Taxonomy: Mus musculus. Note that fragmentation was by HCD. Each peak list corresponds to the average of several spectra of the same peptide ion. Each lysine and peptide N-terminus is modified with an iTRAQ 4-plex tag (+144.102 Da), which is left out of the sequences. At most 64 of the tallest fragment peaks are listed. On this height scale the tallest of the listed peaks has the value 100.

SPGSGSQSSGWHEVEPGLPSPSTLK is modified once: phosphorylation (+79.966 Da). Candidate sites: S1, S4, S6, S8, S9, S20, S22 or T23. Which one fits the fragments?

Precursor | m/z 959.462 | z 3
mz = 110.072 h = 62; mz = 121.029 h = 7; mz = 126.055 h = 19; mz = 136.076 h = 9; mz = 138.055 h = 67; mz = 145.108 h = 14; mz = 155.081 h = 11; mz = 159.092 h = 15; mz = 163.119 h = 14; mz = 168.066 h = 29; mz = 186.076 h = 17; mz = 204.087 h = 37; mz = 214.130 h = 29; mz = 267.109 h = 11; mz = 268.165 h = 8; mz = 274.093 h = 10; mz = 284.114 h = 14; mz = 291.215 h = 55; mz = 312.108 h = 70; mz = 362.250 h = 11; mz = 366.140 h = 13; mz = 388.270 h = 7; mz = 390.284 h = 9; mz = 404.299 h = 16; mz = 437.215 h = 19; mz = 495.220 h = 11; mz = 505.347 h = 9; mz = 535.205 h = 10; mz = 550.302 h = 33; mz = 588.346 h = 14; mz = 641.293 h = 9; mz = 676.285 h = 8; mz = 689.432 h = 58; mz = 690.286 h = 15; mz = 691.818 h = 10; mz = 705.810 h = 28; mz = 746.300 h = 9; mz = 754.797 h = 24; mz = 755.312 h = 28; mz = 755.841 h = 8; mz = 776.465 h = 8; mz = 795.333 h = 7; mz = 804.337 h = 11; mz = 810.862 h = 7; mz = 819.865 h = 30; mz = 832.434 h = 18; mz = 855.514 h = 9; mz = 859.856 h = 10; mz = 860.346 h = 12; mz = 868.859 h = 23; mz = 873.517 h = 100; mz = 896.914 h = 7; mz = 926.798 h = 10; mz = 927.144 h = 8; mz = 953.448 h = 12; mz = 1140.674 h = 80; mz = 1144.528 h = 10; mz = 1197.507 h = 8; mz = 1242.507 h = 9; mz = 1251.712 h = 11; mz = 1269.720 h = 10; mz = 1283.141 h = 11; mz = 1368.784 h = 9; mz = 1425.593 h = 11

Site: S1. Peptide: S[+79.9663]PGSGSQSSGWHEVEPGLPSPSTLK. There is a fit between b1+ at 312.108 and y24++ at 1283.141 and S1, and none between b1+ at 312.108 and y24++ at 1283.141 and S4. Modification at S1 explains b1+ at 312.108 and y24++ at 1283.141; modification at S6 does not. Ion(s) b1+ at 312.108 and y24++ at 1283.141: match for S1, no match for S8.

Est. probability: 99%
Ion assignments:
| m/z | ion |
|---|---|
| 291.215 | y1+ |
| 404.299 | y2+ |
| 505.347 | y3+ |
| 689.432 | y5+ |
| 776.465 | y6+ |
| 873.517 | y7+ |
| 1140.674 | y10+ |
| 1269.720 | y11+ |
| 1368.784 | y12+ |
| 1283.141 | y24++ |
| 312.108 | b1+ |
| 690.286 | b12++ |
| 754.797 | b13++ |
| 804.337 | b14++ |
| 868.859 | b15++ |
| 855.514 | y7-H2O+ |
| 1251.712 | y11-H2O+ |
| 535.205 | b4-H2O+ |
| 641.293 | b12-H3PO4++ |
| 705.810 | b13-H3PO4++ |
| 795.333 | b14-H2O++ |
| 819.865 | b15-H3PO4++ |
| 859.856 | b15-H2O++ |
| 860.346 | b15-NH3++ |
| 284.114 | a1+ |
| 926.798 | precursor-H3PO4+++ |
| 155.081 | internal PG |
| 267.109 | internal HE |
| 268.165 | internal PGL |
| 495.220 | internal HEVE |
| 110.072 | immonium H |
| 159.092 | immonium W |
| 145.108 | cleaved tag |
| 755.312 | b13++ M+1 |
| 927.144 | precursor-H3PO4+++ M+1 |